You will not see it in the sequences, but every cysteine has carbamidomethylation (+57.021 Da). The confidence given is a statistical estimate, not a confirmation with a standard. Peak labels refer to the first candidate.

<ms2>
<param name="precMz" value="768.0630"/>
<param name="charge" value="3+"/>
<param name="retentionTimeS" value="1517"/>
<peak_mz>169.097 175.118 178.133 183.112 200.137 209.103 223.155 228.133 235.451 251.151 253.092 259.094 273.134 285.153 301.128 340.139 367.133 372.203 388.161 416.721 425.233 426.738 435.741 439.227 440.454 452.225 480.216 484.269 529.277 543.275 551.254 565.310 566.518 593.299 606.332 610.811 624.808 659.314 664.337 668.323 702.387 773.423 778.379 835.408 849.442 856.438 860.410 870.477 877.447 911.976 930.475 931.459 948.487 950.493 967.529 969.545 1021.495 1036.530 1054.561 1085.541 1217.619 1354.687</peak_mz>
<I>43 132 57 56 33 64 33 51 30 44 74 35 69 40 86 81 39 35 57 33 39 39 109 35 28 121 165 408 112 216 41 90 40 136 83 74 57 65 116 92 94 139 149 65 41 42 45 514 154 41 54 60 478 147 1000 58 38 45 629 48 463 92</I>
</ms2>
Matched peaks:
ion	m/z
y1 +R	175.12
y6	702.39
y7 +A	773.42
y8 +P	870.48
y8²⁺	435.74
y9 +P	967.53
y9²⁺	484.27
y10 +S	1054.56
y11 +Y	1217.62
y12 +H	1354.69
y17²⁺	911.98
b2 +LN	228.13
b4 +DH	480.22
b5 +L	593.30
b6 +A	664.34
b7 +N	778.38
b8 +V	877.45
b8²⁺	439.23
b9 +A	948.49
b10 +H	1085.54
b10²⁺	543.28
b11²⁺ +Y	624.81
b12²⁺ +S	668.32
y8-H2O²⁺	426.74
y9-NH3	950.49
b9-H2O	930.48
b9-NH3	931.46
b12-H2O²⁺	659.31
a2	200.14
a4	452.23
a5	565.31
internal PA	169.10
internal AH	209.10
internal HL-CO	223.16
internal HL	251.15
internal DH	253.09
internal HY-CO	273.13
internal ANV	285.15
internal HY	301.13
internal NDH	367.13
internal HYS	388.16
Plausible peptides:
- LNDHLANVAHYSPPATNLQAR	0.99
PTMs: none
Formula: C100H156N32O31
Calculated mass: 2301.1614 Da
From protein: 2-oxoadipate dehydrogenase complex component E1 (Dhtkd1, A2ATU0)
Residues: 489-509
Protein's organism: Mus musculus
Neutral mass: 2301.167 Da
Order not fixed by the main ion series: L1-N2, D3-H4, T16-A20

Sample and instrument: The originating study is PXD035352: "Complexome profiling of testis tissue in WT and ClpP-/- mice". The origin of the sample is Mus musculus. Protein digestion was performed with trypsin. Fragmentation by HCD; spectra measured on Q Exactive.